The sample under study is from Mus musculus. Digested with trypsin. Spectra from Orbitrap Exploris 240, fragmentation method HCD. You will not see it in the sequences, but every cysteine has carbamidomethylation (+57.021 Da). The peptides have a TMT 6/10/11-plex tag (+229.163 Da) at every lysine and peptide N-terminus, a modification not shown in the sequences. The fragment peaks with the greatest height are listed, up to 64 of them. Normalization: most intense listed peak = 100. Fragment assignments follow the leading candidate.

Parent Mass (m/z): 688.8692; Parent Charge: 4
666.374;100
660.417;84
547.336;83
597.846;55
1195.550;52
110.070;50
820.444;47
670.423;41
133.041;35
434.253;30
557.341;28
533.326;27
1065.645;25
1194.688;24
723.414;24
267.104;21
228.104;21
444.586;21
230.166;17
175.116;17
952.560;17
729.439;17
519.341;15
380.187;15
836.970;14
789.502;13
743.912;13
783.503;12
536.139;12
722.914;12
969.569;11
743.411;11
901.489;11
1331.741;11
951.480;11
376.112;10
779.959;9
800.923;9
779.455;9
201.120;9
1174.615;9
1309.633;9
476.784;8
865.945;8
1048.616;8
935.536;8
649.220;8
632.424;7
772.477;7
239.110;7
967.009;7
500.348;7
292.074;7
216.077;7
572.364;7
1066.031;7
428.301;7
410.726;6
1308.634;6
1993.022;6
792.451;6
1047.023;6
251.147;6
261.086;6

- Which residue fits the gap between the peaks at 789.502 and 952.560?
  A difference of 163.058 is observed; it matches tyrosine (Y), residue mass 163.063.

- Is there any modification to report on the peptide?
  Negative.

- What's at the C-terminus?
  It is arginine (R).

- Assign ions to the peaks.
  666.374	y9++
660.417	b4
547.336	b3
597.846	y8++
1195.550	b8
110.070	H immonium
820.444	b5
133.041	C(cam) immonium
434.253	b2
533.326	y7++
1065.645	y7
1194.688	y8
267.104	internal HE
444.586	y9+++
230.166	cleaved tag
175.116	y1
952.560	y6
519.341	a3
380.187	internal IHE
836.970	y12++
789.502	y5
536.139	internal CMED
722.914	y10++
901.489	y13++
1331.741	y9
951.480	b6
376.112	internal MED
779.959	y11++ iso1
779.455	y11++
201.120	internal TV
1309.633	b9 iso1
476.784	y6++
1048.616	y7-NH3
935.536	y6-NH3
632.424	a4
772.477	y5-NH3
239.110	internal HE-CO
967.009	y14++
292.074	internal CM
572.364	y3-NH3
1308.634	b9
792.451	a5
1047.023	y15++
251.147	internal IH
261.086	internal ME

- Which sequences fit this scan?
  FGIICMEDLIHEIYTVGKR [firm]

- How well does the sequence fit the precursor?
  Calculated m/z: 688.8787; error: -13.8 ppm.

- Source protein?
  Large ribosomal subunit protein uL30 (Rpl7, P14148), residues 204 to 222.